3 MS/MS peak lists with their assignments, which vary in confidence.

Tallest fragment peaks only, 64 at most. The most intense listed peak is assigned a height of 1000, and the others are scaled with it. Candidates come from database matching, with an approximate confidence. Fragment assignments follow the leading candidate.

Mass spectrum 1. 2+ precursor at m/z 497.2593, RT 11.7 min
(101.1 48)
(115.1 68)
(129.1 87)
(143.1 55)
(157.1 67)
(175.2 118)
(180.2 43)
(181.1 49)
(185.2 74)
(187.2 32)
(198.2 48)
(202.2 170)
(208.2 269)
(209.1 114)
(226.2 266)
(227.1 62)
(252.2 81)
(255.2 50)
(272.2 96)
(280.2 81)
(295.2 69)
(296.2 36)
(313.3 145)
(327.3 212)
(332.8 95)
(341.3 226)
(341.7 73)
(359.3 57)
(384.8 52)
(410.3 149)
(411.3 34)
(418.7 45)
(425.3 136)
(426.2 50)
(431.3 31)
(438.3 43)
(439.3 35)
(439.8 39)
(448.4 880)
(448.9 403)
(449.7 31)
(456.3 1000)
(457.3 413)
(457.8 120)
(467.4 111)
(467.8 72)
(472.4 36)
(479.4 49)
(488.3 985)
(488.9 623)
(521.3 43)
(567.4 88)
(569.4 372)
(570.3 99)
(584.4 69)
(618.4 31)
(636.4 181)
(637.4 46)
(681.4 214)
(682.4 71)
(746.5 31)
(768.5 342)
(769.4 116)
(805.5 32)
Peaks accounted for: 101.1 = a1; 157.1 = y1-H2O; 175.2 = y1; 198.2 = a2; 208.2 = b2-H2O; 226.2 = b2; 255.2 = y2-NH3; 272.2 = y2; 295.2 = b3-H2O; 313.3 = b3; 341.3 = y3-H2O or y6++; 359.3 = y3; 384.8 = y7++; 410.3 = b4; 411.3 = b4 13C; 438.3 = y4-H2O; 456.3 = y4; 457.3 = y4 13C; 488.3 = precursor-H2O++; 521.3 = b5-NH3; 567.4 = y5-NH3; 584.4 = y5; 618.4 = b6-NH3; 681.4 = y6; 682.4 = y6 13C; 768.5 = y7; 769.4 = y7 13C
Peptide call: QPSPQPSPR (prob. 99%)
Mass error: +0.1 ppm

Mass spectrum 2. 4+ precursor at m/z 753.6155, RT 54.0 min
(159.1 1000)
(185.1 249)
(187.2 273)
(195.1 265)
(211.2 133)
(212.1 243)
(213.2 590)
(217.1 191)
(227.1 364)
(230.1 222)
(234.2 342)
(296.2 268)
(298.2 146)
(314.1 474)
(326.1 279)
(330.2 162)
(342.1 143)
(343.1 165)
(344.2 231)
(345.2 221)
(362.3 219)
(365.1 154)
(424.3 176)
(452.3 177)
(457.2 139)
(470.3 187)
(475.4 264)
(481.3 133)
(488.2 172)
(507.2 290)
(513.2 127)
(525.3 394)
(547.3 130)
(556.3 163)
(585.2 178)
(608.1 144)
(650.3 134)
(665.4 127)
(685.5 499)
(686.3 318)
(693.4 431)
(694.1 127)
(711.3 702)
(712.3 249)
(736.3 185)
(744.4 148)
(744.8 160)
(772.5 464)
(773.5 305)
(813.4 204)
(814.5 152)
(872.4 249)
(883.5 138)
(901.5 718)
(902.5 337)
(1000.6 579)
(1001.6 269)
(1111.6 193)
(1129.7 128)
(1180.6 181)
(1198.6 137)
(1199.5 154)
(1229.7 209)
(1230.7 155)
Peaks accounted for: 159.1 = imm. W; 195.1 = b2; 234.2 = y2; 296.2 = b3; 344.2 = y3-H2O; 362.3 = y3; 424.3 = b4; 475.4 = y4; 507.2 = b5-H2O; 525.3 = b5; 556.3 = b10++; 685.5 = y6; 693.4 = b6-H2O; 711.3 = b6; 712.3 = b6 13C; 744.8 = y13++; 772.5 = y7; 883.5 = y8-H2O or b16-NH3++; 901.5 = y8; 902.5 = y8 13C; 1000.6 = y9; 1001.6 = y9 13C; 1180.6 = b11-H2O; 1198.6 = b11; 1229.7 = y11; 1230.7 = y11 13C
Peptide call: GHTQTWPDTSSPEVMQTQVESPLLQSK (prob. 99%)
Mass error: -0.4 ppm

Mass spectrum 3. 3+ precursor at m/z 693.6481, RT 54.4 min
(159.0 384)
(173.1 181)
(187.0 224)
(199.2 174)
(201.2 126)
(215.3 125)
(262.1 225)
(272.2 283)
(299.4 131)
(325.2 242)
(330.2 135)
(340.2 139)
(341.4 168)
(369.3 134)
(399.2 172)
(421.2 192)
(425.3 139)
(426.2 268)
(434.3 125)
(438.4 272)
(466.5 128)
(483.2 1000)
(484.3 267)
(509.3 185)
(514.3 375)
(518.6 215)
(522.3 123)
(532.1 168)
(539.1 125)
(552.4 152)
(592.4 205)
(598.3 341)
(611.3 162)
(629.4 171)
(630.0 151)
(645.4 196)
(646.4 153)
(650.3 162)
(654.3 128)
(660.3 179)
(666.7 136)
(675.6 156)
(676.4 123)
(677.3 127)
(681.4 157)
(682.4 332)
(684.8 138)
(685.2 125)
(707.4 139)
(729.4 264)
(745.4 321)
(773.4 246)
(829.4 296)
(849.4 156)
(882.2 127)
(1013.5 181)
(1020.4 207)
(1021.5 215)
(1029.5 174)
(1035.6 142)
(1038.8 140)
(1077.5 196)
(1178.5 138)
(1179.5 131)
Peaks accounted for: 199.2 = b2; 272.2 = y2; 426.2 = y4; 483.2 = y5; 484.3 = y5 13C; 532.1 = b5; 598.3 = y6; 645.4 = b6; 729.4 = y7; 745.4 = a7; 773.4 = b7; 1020.4 = y10; 1077.5 = y11; 1178.5 = y12
Peptide call: TPM[Oxidation]SVLQQTGGSM[Oxidation]MDGPGPR (prob. 60%); alternatively TPM[Oxidation]SVLQQTGGSMM[Oxidation]DGPGPR (prob. 35%)

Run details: The sample analysed here came from Mus musculus. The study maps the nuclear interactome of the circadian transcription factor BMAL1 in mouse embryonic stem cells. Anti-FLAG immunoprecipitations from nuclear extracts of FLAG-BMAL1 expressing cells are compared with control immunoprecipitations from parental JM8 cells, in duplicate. Sample details: strain: embryonic stem cells; material: nuclear extract; genotype: FLAG-BMAL1 expressing; treatment: anti-FLAG immunoprecipitation; extract: anti-FLAG pull-down, on-bead tryptic digest. The peptides result from digestion with trypsin. The fragmentation method was HCD, and the measurements were made on LTQ Orbitrap. Low-resolution MS/MS; allow 0.5 m/z on fragment masses.